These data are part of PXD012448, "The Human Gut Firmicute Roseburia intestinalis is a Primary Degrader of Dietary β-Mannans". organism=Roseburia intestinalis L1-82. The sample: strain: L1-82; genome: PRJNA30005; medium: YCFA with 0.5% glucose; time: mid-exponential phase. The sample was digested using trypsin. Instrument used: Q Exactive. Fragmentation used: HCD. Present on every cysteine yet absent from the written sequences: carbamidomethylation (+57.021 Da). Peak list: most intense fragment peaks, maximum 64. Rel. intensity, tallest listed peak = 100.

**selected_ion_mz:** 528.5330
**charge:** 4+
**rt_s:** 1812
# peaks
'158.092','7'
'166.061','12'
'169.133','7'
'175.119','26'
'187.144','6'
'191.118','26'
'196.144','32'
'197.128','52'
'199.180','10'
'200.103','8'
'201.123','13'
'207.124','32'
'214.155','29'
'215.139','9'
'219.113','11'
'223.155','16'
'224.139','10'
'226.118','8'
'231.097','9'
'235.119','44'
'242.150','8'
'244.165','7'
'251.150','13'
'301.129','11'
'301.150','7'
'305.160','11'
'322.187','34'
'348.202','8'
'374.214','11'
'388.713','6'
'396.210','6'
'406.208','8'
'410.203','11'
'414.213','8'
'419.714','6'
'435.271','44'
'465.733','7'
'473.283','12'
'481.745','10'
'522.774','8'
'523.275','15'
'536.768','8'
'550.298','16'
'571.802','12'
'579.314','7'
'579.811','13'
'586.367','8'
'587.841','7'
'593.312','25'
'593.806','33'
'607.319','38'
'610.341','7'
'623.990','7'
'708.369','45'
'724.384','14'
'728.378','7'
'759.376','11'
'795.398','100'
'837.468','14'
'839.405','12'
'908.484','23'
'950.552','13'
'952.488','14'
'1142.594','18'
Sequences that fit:
1. QIADKYHIPHISTGDIFR (firm)
PTMs: none
Elemental formula: C96H147N27O27
Theoretical neutral mass: 2110.0960 Da
Mass error: +3.3 ppm
Matched intensity: 64%
Cleavages seen: 11 of 17
Protein match: Adenylate kinase (adk, C7GCY3)
Protein positions: 19-36
Protein's organism: Roseburia intestinalis
Fragment assignments: y1-NH3 at 158.092; y1 at 175.119; internal IS at 201.123; internal PH-CO at 207.124; a2 at 214.155; internal HI-CO at 223.155; b2-H2O at 224.139; internal PH at 235.119; b2 at 242.150; internal HI at 251.150; internal YH at 301.129; y2-NH3 at 305.160; y2 at 322.187; internal HIP at 348.202; b4-H2O at 410.203; internal YHI at 414.213; b7-H2O(2+) at 419.714; y3 at 435.271; y9(2+) at 523.275; y4 at 550.298; y10(2+) at 571.802; b10-H2O(2+) at 593.312; b10-NH3(2+) at 593.806; y5 at 607.319; y16(3+) at 623.990; y6 at 708.369; y7 at 795.398; b7-NH3 at 839.405; y8 at 908.484; b8-NH3 at 952.488; y10 at 1142.594
Likely interfering peptide: AFTAQIIINHVQAR, 3+, precursor 527.97. Ions: b2 at 219.113; y3 at 374.214; y4 at 473.283; y5 at 610.341; y6 at 724.384; y7 at 837.468; y8 at 950.552